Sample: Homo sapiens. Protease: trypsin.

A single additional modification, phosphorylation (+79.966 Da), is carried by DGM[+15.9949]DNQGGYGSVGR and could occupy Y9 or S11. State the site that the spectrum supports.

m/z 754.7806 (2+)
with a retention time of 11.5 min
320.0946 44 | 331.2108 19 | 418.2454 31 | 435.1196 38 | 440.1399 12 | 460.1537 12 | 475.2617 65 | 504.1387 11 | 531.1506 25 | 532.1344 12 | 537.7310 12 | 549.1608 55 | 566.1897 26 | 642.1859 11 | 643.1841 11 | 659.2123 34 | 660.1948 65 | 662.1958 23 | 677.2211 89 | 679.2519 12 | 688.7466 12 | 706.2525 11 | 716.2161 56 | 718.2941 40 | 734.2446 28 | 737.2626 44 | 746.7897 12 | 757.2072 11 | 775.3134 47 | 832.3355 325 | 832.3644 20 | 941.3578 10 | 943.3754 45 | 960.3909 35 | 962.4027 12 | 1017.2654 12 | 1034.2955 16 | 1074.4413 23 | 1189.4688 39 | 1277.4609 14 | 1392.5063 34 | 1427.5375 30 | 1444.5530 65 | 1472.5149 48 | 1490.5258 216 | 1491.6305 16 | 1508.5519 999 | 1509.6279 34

Position of the modification: Y9. Written out: DGM[+15.9949]DNQGGY[+79.9663]GSVGR. What is seen for y4 at 418.2454, y5 at 475.2617 and b9 at 1034.2955 fits Y9 and does not fit S11.

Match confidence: 99%
Matched peaks:
mz,ion
1508.5519,p
832.3355,y8
677.2211,b6
475.2617,y5
660.1948,b6-NH3
549.1608,b5
775.3134,y7
943.3754,y9-NH3
320.0946,b3
718.2941,y6
1189.4688,y11
435.1196,b4
960.3909,y9
659.2123,b6-H2O
418.2454,y4
734.2446,b7
531.1506,b5-H2O
1074.4413,y10
331.2108,y3
1034.2955,b9
532.1344,b5-NH3
1017.2654,b9-NH3
537.7310,y10++
688.7466,y13-NH3++
706.2525,a7